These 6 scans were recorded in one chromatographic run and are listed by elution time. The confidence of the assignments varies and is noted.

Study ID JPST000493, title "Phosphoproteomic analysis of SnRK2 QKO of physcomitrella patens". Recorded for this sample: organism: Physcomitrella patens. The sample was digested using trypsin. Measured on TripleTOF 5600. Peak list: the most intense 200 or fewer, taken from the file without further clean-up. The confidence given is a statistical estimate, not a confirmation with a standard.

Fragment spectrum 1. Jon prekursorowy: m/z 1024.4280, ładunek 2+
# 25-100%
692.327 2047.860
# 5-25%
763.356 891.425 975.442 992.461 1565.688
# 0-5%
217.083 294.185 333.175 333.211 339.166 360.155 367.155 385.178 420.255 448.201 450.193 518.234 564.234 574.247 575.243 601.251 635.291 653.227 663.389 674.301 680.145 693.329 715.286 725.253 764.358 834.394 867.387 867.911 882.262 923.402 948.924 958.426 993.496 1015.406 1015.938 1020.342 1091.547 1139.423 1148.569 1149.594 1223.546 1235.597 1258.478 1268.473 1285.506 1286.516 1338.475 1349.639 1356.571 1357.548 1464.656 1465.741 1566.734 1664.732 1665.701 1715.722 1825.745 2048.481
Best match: ESS[+79.9663]VTDNSGVTGAAPFDGEK
Assignment confidence: 0.80
Competing matches: ES[+79.9663]SVTDNSGVTGAAPFDGEK, 0.10; ESSVT[+79.9663]DNSGVTGAAPFDGEK, 0.05
The fragments leave the site open.
Matched peaks, assuming the first: 333.175 is y3 | 448.201 is y4 | 692.327 is y6 | 763.356 is y7 | 834.394 is y8 | 891.425 is y9 | 992.461 is y10 | 1091.547 is y11 | 1148.569 is y12 | 1235.597 is y13 | 1349.639 is y14 | 1464.656 is y15 | 1565.688 is y16 | 217.083 is b2 | 1285.506 is b13 | 867.387 is y18-H3PO4²⁺ | 385.178 is b4-H3PO4 | 601.251 is b6-H3PO4 | 715.286 is b7-H3PO4 | 958.426 is b10-H3PO4 | 1139.423 is b11-H2O | 1268.473 is b13-NH3 | 975.442 is p-H3PO4²⁺ | 1015.406 is p-H2O²⁺ | 1015.938 is p-NH3²⁺ | 2047.860 is p | 360.155 is PFD internal | 693.329 is y6 isotope | 764.358 is y7 isotope | 1286.516 is b13 isotope

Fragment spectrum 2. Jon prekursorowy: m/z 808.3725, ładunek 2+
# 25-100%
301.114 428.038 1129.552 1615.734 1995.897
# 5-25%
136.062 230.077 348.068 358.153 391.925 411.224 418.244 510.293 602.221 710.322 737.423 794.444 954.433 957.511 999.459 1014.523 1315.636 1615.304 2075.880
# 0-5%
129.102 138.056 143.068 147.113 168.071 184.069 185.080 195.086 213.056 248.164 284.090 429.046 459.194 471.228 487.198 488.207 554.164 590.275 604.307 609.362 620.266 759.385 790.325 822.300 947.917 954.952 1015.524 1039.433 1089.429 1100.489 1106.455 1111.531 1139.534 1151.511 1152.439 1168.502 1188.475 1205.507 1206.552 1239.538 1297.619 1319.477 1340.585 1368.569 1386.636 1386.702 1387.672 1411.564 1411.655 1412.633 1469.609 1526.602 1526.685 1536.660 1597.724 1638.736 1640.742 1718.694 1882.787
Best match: NDAWDGYGGAVVYTK
Assignment confidence: 0.99
Modifications: none; Error: -0.6 ppm; Intensity explained: 54%; Cleavages seen: 12 of 14; Stretches of unproven order: N1-D2, G9-A10
Matched peaks: 147.113 is y1 | 248.164 is y2 | 411.224 is y3 | 510.293 is y4 | 609.362 is y5 | 737.423 is y7 | 794.444 is y8 | 957.511 is y9 | 1014.523 is y10 | 1129.552 is y11 | 1315.636 is y12 | 230.077 is b2 | 301.114 is b3 | 487.198 is b4 | 602.221 is b5 | 822.300 is b7 | 1106.455 is b11 | 1205.507 is b12 | 1368.569 is b13 | 1469.609 is b14 | 129.102 is y1-H2O | 1111.531 is y11-H2O | 1297.619 is y12-H2O | 284.090 is b3-NH3 | 1089.429 is b11-NH3 | 1340.585 is a13 | 1615.734 is p | 488.207 is b4 isotope | 1015.524 is y10 isotope

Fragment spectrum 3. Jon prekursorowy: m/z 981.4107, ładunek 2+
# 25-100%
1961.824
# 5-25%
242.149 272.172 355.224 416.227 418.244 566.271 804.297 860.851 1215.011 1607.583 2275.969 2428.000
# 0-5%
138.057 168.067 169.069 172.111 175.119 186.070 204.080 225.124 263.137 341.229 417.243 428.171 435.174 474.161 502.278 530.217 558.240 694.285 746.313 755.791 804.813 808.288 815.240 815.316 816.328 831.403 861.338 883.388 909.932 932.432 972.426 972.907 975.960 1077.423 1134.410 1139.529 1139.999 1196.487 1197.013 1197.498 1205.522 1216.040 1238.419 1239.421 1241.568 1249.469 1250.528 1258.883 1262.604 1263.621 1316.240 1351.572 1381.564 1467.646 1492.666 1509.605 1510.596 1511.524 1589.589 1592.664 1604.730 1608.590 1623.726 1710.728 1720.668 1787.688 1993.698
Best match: LQLPTC[+57.0215]DGYVDC[+57.0215]ST[+79.9663]PR
Assignment confidence: 0.90
Competing matches: LQLPTC[+57.0215]DGYVDC[+57.0215]S[+79.9663]TPR, 0.05
The fragments leave the site open.
Modifications: carbamidomethylation on C6, carbamidomethylation on C12 and phosphorylation on T14; Error: +0.4 ppm; Intensity explained: 51%; Cleavages seen: 8 of 15; Stretches of unproven order: L1-Q2, P4-C6, Y9-S13
Matched peaks, assuming the first: 175.119 is y1 | 272.172 is y2 | 1077.423 is y8 | 1134.410 is y9 | 1249.469 is y10 | 1607.583 is y13 | 804.297 is y13²⁺ | 1720.668 is y14 | 860.851 is y14²⁺ | 242.149 is b2 | 1509.605 is b13 | 1787.688 is b15 | 435.174 is y3-H2O | 1589.589 is y13-H2O | 225.124 is b2-NH3 | 1592.664 is b14-H3PO4 | 932.432 is p-H3PO4²⁺ | 972.907 is p-NH3²⁺ | 1961.824 is p | 1510.596 is b13 isotope | 1608.590 is y13 isotope

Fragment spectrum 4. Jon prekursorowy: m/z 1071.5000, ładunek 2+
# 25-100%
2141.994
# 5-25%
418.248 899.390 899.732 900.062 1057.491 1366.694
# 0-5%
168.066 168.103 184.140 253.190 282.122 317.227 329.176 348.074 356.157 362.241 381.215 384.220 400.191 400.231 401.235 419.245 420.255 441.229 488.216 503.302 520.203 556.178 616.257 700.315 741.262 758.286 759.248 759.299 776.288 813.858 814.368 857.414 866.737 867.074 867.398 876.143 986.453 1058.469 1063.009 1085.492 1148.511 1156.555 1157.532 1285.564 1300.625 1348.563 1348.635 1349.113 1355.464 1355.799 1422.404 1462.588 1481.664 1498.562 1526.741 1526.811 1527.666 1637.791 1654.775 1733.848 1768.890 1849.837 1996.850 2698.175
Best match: GSGTANQC[+57.0215]PIVAEGSGQFSFK
Assignment confidence: 0.90
Modifications: carbamidomethylation on C8; Error: +0.3 ppm; Intensity explained: 52%; Cleavages seen: 8 of 20; Stretches of unproven order: G1-N6, P9-I10, G14-F18, S19-K21
Matched peaks: 381.215 is y3 | 857.414 is y8 | 1057.491 is y10 | 1366.694 is y13 | 1526.741 is y14 | 1654.775 is y15 | 488.216 is b6 | 616.257 is b7 | 776.288 is b8 | 986.453 is b10 | 1085.492 is b11 | 1156.555 is b12 | 1285.564 is b13 | 1637.791 is y15-NH3 | 356.157 is b5-H2O | 758.286 is b8-H2O | 2141.994 is p

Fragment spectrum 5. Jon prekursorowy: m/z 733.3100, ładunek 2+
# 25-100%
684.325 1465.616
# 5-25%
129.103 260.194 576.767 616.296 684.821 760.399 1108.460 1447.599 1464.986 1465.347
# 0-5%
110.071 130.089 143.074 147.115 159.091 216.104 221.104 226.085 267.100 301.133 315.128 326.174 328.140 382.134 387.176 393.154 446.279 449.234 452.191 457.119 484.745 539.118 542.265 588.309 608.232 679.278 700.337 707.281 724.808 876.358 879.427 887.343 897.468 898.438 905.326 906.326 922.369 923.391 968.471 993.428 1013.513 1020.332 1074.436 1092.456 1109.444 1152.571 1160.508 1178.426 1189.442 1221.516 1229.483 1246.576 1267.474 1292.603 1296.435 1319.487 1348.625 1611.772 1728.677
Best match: TNS[+79.9663]DAHANEWLK
Assignment confidence: 0.70
Competing matches: T[+79.9663]NSDAHANEWLK, 0.25
The fragments leave the site open.
Matched peaks, assuming the first: 147.115 is y1 | 260.194 is y2 | 446.279 is y3 | 760.399 is y6 | 897.468 is y7 | 449.234 is y7²⁺ | 484.745 is y8²⁺ | 542.265 is y9²⁺ | 1020.332 is b9 | 1319.487 is b11 | 129.103 is y1-H2O | 130.089 is y1-NH3 | 576.767 is y10-H3PO4²⁺ | 608.232 is b6-H3PO4 | 679.278 is b7-H3PO4 | 922.369 is b9-H3PO4 | 1108.460 is b10-H3PO4 | 1221.516 is b11-H3PO4 | 684.325 is p-H3PO4²⁺ | 724.808 is p-NH3²⁺ | 1465.616 is p | 315.128 is ANE internal | 452.191 is HANE internal | 110.071 is immonium H | 159.091 is immonium W | 684.821 is p-H3PO4²⁺ isotope

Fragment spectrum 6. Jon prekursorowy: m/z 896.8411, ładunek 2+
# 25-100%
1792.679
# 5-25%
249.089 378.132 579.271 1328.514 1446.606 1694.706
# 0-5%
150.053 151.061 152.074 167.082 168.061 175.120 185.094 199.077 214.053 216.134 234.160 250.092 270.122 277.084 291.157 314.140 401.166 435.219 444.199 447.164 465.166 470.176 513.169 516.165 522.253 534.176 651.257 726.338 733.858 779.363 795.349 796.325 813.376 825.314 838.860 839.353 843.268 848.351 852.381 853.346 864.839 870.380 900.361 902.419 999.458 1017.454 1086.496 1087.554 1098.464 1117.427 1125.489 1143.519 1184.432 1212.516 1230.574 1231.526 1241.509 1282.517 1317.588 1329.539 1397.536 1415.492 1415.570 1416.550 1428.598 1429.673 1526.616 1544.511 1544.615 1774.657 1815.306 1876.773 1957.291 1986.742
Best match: TM[+15.9949]ESSGS[+79.9663]FGSFGSSGGSK
Assignment confidence: 0.90
Competing matches: TM[+15.9949]ESS[+79.9663]GSFGSFGSSGGSK, 0.05
The fragments leave the site open.
Modifications: oxidation on M2 and phosphorylation on S7; Error: +1.0 ppm; Intensity explained: 69%; Cleavages seen: 10 of 17; Stretches of unproven order: T1-M2, S5-S7, S14-K18
Matched peaks, assuming the first: 435.219 is y5 | 522.253 is y6 | 579.271 is y7 | 726.338 is y8 | 813.376 is y9 | 870.380 is y10 | 1017.454 is y11 | 1328.514 is y14 | 1415.570 is y15 | 1544.615 is y16 | 249.089 is b2 | 378.132 is b3 | 465.166 is b4 | 216.134 is y2-H2O | 795.349 is y9-H2O | 852.381 is y10-H2O | 999.458 is y11-H2O | 1086.496 is y12-H3PO4 | 1143.519 is y13-H3PO4 | 1317.588 is y15-H3PO4 | 1397.536 is y15-H2O | 1446.606 is y16-H3PO4 | 185.094 is b2-CH4SO | 401.166 is b4-CH4SO | 534.176 is b5-H2O | 825.314 is b8-H3PO4 | 864.839 is p-CH4SO²⁺ | 1792.679 is p | 250.092 is b2 isotope